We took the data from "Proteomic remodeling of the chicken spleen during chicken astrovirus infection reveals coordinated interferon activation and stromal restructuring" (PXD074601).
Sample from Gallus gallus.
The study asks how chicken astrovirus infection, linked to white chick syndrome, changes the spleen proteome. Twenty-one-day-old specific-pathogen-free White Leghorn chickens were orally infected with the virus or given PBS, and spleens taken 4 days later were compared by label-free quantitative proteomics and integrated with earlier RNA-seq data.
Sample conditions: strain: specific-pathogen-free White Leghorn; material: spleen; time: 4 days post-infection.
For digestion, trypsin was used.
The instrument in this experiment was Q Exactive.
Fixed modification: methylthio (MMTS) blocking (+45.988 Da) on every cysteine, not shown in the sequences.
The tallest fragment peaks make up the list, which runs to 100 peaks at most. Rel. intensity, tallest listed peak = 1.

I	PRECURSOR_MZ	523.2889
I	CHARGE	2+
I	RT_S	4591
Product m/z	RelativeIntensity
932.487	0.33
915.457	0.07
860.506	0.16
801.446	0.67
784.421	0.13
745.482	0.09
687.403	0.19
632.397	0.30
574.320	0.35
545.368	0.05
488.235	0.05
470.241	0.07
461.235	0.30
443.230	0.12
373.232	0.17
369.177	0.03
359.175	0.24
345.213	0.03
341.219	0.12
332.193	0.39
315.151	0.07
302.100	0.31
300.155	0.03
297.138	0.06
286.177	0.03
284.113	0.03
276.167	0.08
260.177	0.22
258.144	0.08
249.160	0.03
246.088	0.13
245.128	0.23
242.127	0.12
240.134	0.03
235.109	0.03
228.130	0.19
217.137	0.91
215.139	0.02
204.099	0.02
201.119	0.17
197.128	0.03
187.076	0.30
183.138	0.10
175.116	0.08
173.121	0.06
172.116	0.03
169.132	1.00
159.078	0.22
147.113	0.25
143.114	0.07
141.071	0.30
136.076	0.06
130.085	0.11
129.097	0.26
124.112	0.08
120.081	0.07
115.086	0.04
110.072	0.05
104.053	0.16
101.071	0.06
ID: IMNLLEGQK
Reliability: secure, 99%
Mods: none
Molecular formula: C45H80N12O14S
Precursor mass error: -0.5 ppm
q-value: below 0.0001
Order not shown by the fragments: G7-Q8
Marked peaks:
m/z 147.113: y1
m/z 332.193: y3
m/z 461.235: y4
m/z 574.320: y5
m/z 687.403: y6
m/z 801.446: y7
m/z 932.487: y8
m/z 359.175: b3
m/z 130.085: y1-NH3
m/z 258.144: y2-NH3
m/z 784.421: y7-NH3
m/z 915.457: y8-NH3
m/z 217.137: a2
m/z 300.155: int LEG
m/z 341.219: int NLL
m/z 101.071: imm. Q
m/z 104.053: imm. M
Apparently also in the isolation window: ADDLSTAILK, charge 2, m/z 523.79; its peaks: b3 302.100, y5 545.368, y6 632.397, y7 745.482, y8 860.506